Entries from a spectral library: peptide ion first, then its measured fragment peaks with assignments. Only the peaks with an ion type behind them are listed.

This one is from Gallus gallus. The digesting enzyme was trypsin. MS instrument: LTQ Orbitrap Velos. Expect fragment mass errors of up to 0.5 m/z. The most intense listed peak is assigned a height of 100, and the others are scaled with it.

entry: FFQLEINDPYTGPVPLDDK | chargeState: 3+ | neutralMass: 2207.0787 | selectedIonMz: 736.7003
No.,mz,rel. int.,label
1,392.4,11,y7++
2,423.2,18,b3
3,471.4,15,y9++
4,536.4,15,b4
5,587.3,79,y5
6,588.2,11,y5 iso1
7,601.5,33,y11++
8,647.3,9,b5-H2O
9,659.2,21,y12++
10,665.3,30,b5
11,666.3,10,b5 iso1
12,676.0,8,b11-H2O++
13,685.0,36,b11++
14,704.5,71,b12-H2O++
15,761.8,8,b13++
16,772.7,46,y14++
17,778.5,39,b6
18,779.4,8,b6 iso1
19,783.5,69,y7
20,784.5,24,y7 iso1
21,811.6,100,b14++
22,840.5,53,y8
23,892.5,18,b7
24,893.7,20,y16++
25,941.7,19,y9
26,1007.5,29,b8
27,1008.6,8,b8 iso1
28,1267.7,18,b10
29,1268.8,8,b10 iso1
ID confidence: high, 99%

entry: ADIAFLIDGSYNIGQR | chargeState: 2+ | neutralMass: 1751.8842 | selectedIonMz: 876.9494
No.,mz,rel. int.,label
1,360.1,37,y3
2,473.3,20,y4
3,518.3,13,b5
4,562.1,11,y10++
5,587.5,34,y5
6,603.4,8,a6
7,744.4,40,b7
8,750.4,42,y6
9,837.5,30,y7
10,838.4,10,y7 iso1
11,894.5,64,y8
12,985.6,9,b10-H2O
13,991.5,12,y9-H2O
14,1003.6,20,b10
15,1009.5,100,y9
16,1010.5,12,y9 iso1
17,1104.7,8,y10-H2O
18,1122.6,53,y10
19,1148.6,20,b11-H2O
20,1235.7,21,y11
21,1393.8,52,b13
ID confidence: high, 99%

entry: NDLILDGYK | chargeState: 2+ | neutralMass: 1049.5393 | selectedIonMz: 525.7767
No.,mz,rel. int.,label
1,202.2,3,a2
2,212.1,2,b2-H2O
3,230.2,19,b2
4,310.3,2,y2
5,315.2,5,a3
6,325.1,4,b3-H2O
7,326.1,5,b3-NH3
8,343.2,64,b3
9,367.2,7,y3
10,411.3,6,y7++
11,438.3,4,b4-H2O
12,439.3,5,b4-NH3
13,456.3,37,b4
14,457.4,6,b4 iso1
15,464.3,2,y4-H2O
16,482.3,17,y4
17,483.2,3,y4 iso1
18,569.5,4,b5
19,595.4,100,y5
20,596.4,23,y5 iso1
21,708.5,72,y6
22,709.5,18,y6 iso1
23,821.6,49,y7
24,822.6,13,y7 iso1
25,904.5,2,b8
ID confidence: high, 99%

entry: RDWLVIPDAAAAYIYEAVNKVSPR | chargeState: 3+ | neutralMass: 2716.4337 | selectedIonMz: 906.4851
No.,mz,rel. int.,label
1,359.3,13,y3
2,458.3,25,b3 or y4
3,582.0,17,y10++
4,586.4,14,y5
5,605.1,60,b11++
6,638.7,12,y11++
7,640.5,32,b12++
8,670.5,29,b5
9,671.4,17,b5 iso1
10,700.5,39,y6
11,701.6,19,y6 iso1
12,720.3,18,y12++
13,722.2,28,b13++
14,783.6,100,b6
15,784.7,43,b6 iso1
16,799.6,40,y7
17,800.7,24,y7 iso1
18,862.3,27,y16++
19,870.7,75,y8
20,871.6,23,y8 iso1
21,995.7,21,b8
22,999.6,48,y9
23,1000.8,28,y9 iso1
24,1066.7,20,b9 or b19++
25,1137.8,15,b10
26,1162.9,83,y10
27,1163.8,72,y10 iso1
28,1180.6,49,b21++
29,1208.8,15,b11
30,1224.1,29,y22++ or b22++
31,1276.0,31,y11
32,1277.1,19,y11 iso1
33,1280.0,32,b12
34,1281.1,26,b12 iso1
35,1439.1,16,y12
36,1442.9,18,b13
ID confidence: high, 99%

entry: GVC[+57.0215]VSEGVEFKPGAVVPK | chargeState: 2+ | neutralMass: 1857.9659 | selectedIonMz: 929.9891
No.,mz,rel. int.,label
1,325.2,12,y3-H2O
2,552.5,16,y6-H2O
3,632.5,12,b6
4,667.4,82,y7
5,668.4,18,y7 iso1
6,770.5,20,b8-H2O
7,772.0,14,y15++
8,795.5,50,y8
9,852.3,60,y16++
10,942.6,26,y9
11,943.7,17,y9 iso1
12,1064.5,19,b10
13,1071.7,100,y10
14,1072.6,23,y10 iso1
15,1170.7,16,y11
16,1171.7,12,y11 iso1
17,1192.7,27,b11
18,1227.9,72,y12
19,1228.9,39,y12 iso1
20,1443.9,50,y14
21,1444.9,20,y14 iso1
22,1516.7,13,b15
23,1615.9,75,b16
24,1616.9,71,b16 iso1
ID confidence: high, 99%